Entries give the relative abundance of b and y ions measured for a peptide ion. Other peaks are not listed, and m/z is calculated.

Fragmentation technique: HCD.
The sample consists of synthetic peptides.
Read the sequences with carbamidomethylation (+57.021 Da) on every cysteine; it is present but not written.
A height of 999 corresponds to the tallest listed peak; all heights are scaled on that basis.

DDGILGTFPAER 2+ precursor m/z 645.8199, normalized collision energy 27
175.119=38 (y1)
231.061=70 (b2)
288.083=553 (b3)
304.162=3 (y2)
375.199=11 (y3)
401.167=343 (b4)
445.740=14 (y8^2)
472.251=188 (y4)
514.251=58 (b5)
530.793=3 (y10^2)
571.272=15 (b6)
588.306=4 (y11^2)
619.320=164 (y5)
672.320=15 (b7)
720.367=148 (y6)
777.389=936 (y7)
819.388=4 (b8)
890.473=999 (y8)
1003.557=15 (y9)
1060.579=14 (y10)

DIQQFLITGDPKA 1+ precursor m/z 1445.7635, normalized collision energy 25
315.203=281 (y3)
357.177=111 (b3)
485.235=222 (b4)
487.251=145 (y5)
588.299=453 (y6)
632.304=764 (b5)
701.383=263 (y7)
745.388=999 (b6)
814.467=197 (y8)
858.472=930 (b7)
959.520=525 (b8)
961.535=71 (y9)
1131.568=603 (b10)

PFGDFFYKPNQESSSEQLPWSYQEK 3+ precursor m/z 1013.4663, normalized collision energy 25
147.113=29 (y1)
245.128=106 (b2)
276.155=37 (y2)
404.214=77 (y3)
417.177=172 (b4)
469.224=128 (y7^2)
564.245=71 (b5)
567.277=79 (y4)
654.309=86 (y5)
654.317=86 (y10^2)
711.314=84 (b6)
735.838=66 (b12^2)
779.354=56 (b13^2)
822.870=32 (b14^2)
840.389=75 (y6)
874.377=98 (b7)
930.907=87 (b16^2)
937.441=999 (y7)
994.937=190 (b17^2)
1002.472=173 (b8)
1018.963=65 (y17^2)
1050.526=178 (y8)
1051.479=247 (b18^2)
1083.011=68 (y18^2)
1164.543=65 (y19^2)
1178.584=82 (y9)
1238.077=51 (y20^2)
1307.627=62 (y10)
1311.611=68 (y21^2)
1394.659=45 (y11)
1568.723=74 (y13)

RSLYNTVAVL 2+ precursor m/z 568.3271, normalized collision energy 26
132.102=73 (y1)
231.170=176 (y2)
302.207=23 (y3)
357.224=5 (b3)
368.193=152 (b6^2)
417.727=336 (b7^2)
453.246=302 (b8^2)
502.780=30 (b9^2)
520.288=16 (b4)
634.331=36 (b5)
735.378=247 (b6)
834.447=281 (b7)
905.484=999 (b8)
1004.552=170 (b9)

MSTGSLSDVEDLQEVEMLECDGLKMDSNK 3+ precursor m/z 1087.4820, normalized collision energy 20
219.080=144 (b2)
348.188=215 (y3)
377.149=149 (b4)
446.731=78 (y8^2)
464.181=160 (b5)
577.265=327 (b6)
584.260=71 (y10^2)
594.255=83 (y5)
664.297=121 (b7)
705.324=85 (y12^2)
722.350=82 (y6)
770.844=76 (y13^2)
779.324=276 (b8)
835.365=109 (y14^2)
878.392=177 (b9)
892.456=167 (y8)
949.421=117 (y16^2)
1007.483=87 (y9)
1013.450=96 (y17^2)
1127.505=212 (y19^2)
1167.513=92 (y10)
1192.027=590 (y20^2)
1241.561=325 (y21^2)
1296.556=104 (y11)
1299.074=416 (y22^2)
1334.095=171 (b24^2)
1342.590=999 (y23^2)
1399.132=208 (y24^2)
1399.616=938 (b25^2)
1442.648=143 (y25^2)
1471.159=158 (y26^2)
1521.683=93 (y27^2)

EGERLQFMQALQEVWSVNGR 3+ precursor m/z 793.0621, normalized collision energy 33
175.119=68 (y1)
187.071=21 (b2)
232.140=72 (y2)
346.183=150 (y3)
357.182=72 (b6^2)
359.685=14 (y6^2)
430.717=52 (b7^2)
445.252=169 (y4)
472.215=33 (b4)
496.237=68 (b8^2)
532.284=559 (y5)
560.266=209 (b9^2)
585.299=24 (b5)
595.785=311 (b10^2)
652.327=37 (b11^2)
713.358=177 (b6)
716.356=34 (b12^2)
718.363=999 (y6)
780.877=92 (b13^2)
817.432=408 (y7)
860.426=227 (b7)
923.451=32 (b15^2)
946.474=428 (y8)
991.467=242 (b8)
1074.533=375 (y9)
1119.525=162 (b9)
1187.617=92 (y10)
1190.562=259 (b10)
1258.654=84 (y11)
1303.646=163 (b11)
1386.712=33 (y12)
1431.705=18 (b12)
1560.748=37 (b13)

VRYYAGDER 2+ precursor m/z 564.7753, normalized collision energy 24
175.119=55 (y1)
256.177=23 (b2)
304.162=999 (y2)
547.247=11 (y5)
710.310=9 (y6)
825.389=979 (b7)
873.374=52 (y7)
954.432=53 (b8)

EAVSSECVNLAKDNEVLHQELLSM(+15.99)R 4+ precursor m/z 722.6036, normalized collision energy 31
175.119=162 (y1)
201.087=836 (b2)
300.155=140 (b3)
322.154=13 (y2)
387.187=31 (b4)
409.186=159 (y3)
515.261=368 (y8^2)
522.270=125 (y4)
571.803=109 (y9^2)
600.309=75 (y15^3)
621.337=83 (y10^2)
635.354=143 (y5)
676.018=129 (y17^3)
685.858=41 (y11^2)
709.041=142 (y18^3)
742.880=137 (y12^2)
759.349=22 (b14^2)
762.384=350 (y19^3)
764.397=242 (y6)
800.393=187 (y13^2)
805.398=372 (y20^3)
834.409=489 (y21^3)
863.420=999 (y22^3)
892.456=382 (y7)
896.442=209 (y23^3)
899.959=290 (y15^2)
956.501=115 (y16^2)
1013.523=256 (y17^2)
1029.515=231 (y8)
1063.057=67 (y18^2)
1142.599=106 (y9)
1143.073=37 (y19^2)
1241.667=46 (y10)

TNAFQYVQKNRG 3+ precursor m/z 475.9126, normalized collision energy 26
216.098=236 (b2)
232.140=6 (y2)
237.643=6 (y4^2)
287.135=57 (b3)
301.672=14 (y5^2)
346.183=50 (y3)
351.206=20 (y6^2)
432.738=127 (y7^2)
434.203=6 (b4)
474.278=77 (y4)
496.767=365 (y8^2)
570.301=495 (y9^2)
597.799=24 (b10^2)
602.337=160 (y5)
605.820=999 (y10^2)
662.841=296 (y11^2)
701.405=104 (y6)
725.325=7 (b6)
864.469=128 (y7)
992.527=42 (y8)
1139.596=6 (y9)